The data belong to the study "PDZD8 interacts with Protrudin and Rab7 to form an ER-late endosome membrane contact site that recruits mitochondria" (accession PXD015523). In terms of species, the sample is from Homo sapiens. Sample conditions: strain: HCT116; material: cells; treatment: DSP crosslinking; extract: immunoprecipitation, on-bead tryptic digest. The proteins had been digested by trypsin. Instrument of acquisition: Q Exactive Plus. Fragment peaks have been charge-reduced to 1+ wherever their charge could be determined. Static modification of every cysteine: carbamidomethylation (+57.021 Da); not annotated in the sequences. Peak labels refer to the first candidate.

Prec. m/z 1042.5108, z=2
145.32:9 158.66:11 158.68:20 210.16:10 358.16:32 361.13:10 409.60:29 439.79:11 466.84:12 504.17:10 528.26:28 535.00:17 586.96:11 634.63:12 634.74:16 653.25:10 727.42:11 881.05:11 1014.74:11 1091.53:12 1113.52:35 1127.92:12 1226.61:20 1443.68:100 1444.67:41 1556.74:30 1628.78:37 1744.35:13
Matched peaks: 358.16: b3, 528.26: b5, 1113.52: y10, 1226.61: y11, 1443.68: y13, 1556.74: y14
Top candidate: LEDVALGCLATSNTEYLSK
Match confidence: fairly high
Modified residues: only the fixed ones
Molecular formula: C89H146N22O33S
Share of listed intensity explained: 42%
Bond coverage: 5 of 18
Taxon: Homo sapiens
Observed mass: 2083.007 Da